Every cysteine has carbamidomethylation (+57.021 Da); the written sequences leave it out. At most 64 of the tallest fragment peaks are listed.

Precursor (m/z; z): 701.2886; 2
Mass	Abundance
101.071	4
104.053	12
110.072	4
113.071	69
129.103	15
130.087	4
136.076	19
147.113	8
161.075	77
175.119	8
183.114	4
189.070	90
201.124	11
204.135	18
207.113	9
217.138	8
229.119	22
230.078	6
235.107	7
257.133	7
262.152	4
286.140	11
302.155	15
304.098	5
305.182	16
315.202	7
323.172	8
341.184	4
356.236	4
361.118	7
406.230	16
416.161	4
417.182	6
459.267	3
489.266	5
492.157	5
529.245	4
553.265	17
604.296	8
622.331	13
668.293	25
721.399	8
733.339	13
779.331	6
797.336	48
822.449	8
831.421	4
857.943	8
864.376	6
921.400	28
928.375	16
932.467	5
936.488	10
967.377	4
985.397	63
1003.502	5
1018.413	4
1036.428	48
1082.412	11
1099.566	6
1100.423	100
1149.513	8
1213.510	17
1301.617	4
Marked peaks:
| m/z | ion |
|---|---|
| 1100.423 | y10 |
| 189.070 | b2 |
| 161.075 | a2 |
| 985.397 | y9 |
| 797.336 | y7 |
| 1036.428 | y10-CH4SO |
| 921.400 | y9-CH4SO |
| 668.293 | y6 |
| 229.119 | internal ID |
| 204.135 | y2 |
| 553.265 | y5 |
| 1213.510 | y11 |
| 928.375 | y8 |
| 305.182 | y3 |
| 406.230 | y4 |
| 302.155 | b3 |
| 129.103 | y1-H2O |
| 733.339 | y7-CH4SO |
| 104.053 | imm(M) |
| 201.124 | internal ID-CO |
| 286.140 | internal IDG |
| 1082.412 | y10-H2O |
| 1149.513 | y11-CH4SO |
| 147.113 | y1 |
| 604.296 | y6-CH4SO |
| 864.376 | y8-CH4SO |
| 417.182 | b4 |
| 779.331 | y7-H2O |
| 304.098 | internal DGM |
| 489.266 | y5-CH4SO |
| 130.087 | y1-NH3 |
Suggested sequence: GMIDGMEDM[Oxidation]TTGK (firm)
Modifications: oxidation on M9
Precursor mass error: +0.3 ppm
Cleavages seen: 11 of 12
Precursor neutral mass: 1400.563 Da

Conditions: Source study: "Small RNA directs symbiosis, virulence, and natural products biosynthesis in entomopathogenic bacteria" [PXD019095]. Taxon: Photorhabdus laumondii. The proteins underwent trypsin digestion. The peptides were measured on Q Exactive.